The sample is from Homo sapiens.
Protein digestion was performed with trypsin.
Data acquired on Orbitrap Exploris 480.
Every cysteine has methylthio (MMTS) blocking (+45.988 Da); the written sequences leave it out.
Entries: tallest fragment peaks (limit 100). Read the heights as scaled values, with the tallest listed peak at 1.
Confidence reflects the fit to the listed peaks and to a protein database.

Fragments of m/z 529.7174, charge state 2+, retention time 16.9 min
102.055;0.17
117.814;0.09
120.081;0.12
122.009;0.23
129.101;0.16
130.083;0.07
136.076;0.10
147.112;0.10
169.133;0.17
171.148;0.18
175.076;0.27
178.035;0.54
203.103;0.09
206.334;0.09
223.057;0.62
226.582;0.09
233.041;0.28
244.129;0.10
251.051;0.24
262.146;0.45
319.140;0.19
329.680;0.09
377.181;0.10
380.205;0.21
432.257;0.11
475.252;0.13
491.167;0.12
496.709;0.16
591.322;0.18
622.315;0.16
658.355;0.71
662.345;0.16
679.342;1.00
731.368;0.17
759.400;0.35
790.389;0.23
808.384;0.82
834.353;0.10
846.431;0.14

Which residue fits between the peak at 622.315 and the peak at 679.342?
With a residue mass of 57.021, glycine (G) matches the gap of 57.027.

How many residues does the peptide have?
Peptide length = 9 residues.

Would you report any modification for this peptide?
No, there is none to report.

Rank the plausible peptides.
CTEGFNVDK [99%]

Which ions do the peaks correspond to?
y1 +K	147.112
y4 +NVD	475.252
y5 +F	622.315
y6 +G	679.342
y7 +E	808.384
b2 +CT	251.051
y1-H2O	129.101
y2-H2O	244.129
b2-H2O	233.041
a1	122.009
a2	223.057
int. GFN	319.140
Imm-E	102.055
Imm-F	120.081

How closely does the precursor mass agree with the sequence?
The theoretical m/z is 529.7177, which gives an error of -0.6 ppm.

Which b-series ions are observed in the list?
b2.